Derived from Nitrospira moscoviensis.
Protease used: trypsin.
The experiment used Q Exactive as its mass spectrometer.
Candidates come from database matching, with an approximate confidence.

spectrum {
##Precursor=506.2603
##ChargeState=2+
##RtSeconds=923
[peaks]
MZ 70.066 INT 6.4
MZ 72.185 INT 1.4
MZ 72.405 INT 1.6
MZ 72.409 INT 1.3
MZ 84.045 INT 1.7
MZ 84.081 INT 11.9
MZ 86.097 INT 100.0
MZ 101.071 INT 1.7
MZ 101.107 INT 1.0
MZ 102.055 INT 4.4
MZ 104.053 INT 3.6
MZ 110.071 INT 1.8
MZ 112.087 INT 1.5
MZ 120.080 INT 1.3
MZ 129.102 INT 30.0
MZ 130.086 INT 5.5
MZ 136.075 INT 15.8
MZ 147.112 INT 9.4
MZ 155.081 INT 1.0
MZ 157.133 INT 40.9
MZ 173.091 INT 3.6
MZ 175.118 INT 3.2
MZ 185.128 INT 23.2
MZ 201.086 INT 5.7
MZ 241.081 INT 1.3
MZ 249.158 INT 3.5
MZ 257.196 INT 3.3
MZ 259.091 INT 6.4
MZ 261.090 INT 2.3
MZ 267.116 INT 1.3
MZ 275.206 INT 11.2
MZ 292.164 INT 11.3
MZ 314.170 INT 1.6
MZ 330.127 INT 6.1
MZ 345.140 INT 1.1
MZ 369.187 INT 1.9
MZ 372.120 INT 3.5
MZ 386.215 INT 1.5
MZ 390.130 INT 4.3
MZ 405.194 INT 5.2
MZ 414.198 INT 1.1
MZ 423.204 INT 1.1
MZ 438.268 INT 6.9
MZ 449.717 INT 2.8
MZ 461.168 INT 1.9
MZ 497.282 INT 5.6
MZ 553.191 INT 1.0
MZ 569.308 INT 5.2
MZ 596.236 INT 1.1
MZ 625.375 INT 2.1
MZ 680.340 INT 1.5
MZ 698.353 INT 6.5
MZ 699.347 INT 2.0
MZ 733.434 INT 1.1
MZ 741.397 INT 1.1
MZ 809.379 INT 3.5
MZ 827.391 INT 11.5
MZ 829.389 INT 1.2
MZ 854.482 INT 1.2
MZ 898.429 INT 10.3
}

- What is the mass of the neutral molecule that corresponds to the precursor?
  Applying (m/z − 1.00728) × 2 yields 1010.506 Da.

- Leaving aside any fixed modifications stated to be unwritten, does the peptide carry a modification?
  No, nothing to report.

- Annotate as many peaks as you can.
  {"86.10": "Imm-L/I", "157.13": "a2", "129.10": "y1-H2O", "185.13": "b2", "136.08": "Imm-Y", "84.08": "Imm-K-NH3", "827.39": "y6", "292.16": "int YK", "275.21": "y2", "898.43": "y7", "147.11": "y1", "438.27": "y3", "698.35": "y5", "259.09": "int EE", "330.13": "int AEE", "201.09": "int AE", "130.09": "y1-NH3", "405.19": "y6-H2O++", "569.31": "y4", "102.06": "Imm-E", "390.13": "int EEM", "173.09": "int AE-CO", "104.05": "Imm-M", "809.38": "y6-H2O", "372.12": "int EEM-H2O", "257.20": "y2-H2O", "449.72": "y7++", "261.09": "int EM", "461.17": "int AEEM", "84.05": "Imm-E-H2O", "314.17": "b3", "680.34": "y5-H2O", "241.08": "int EE-H2O", "414.20": "y6++", "423.20": "int MYK", "553.19": "int EEMY", "101.11": "Imm-K"}

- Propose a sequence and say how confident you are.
  - LAEEMYKK	99%

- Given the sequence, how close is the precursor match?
  The theoretical m/z is 506.2626, which gives an error of -4.6 ppm.

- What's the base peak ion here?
  m/z 86.097: Imm-L/I, the immonium ion of leucine or isoleucine.

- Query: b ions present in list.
  b2 and b3.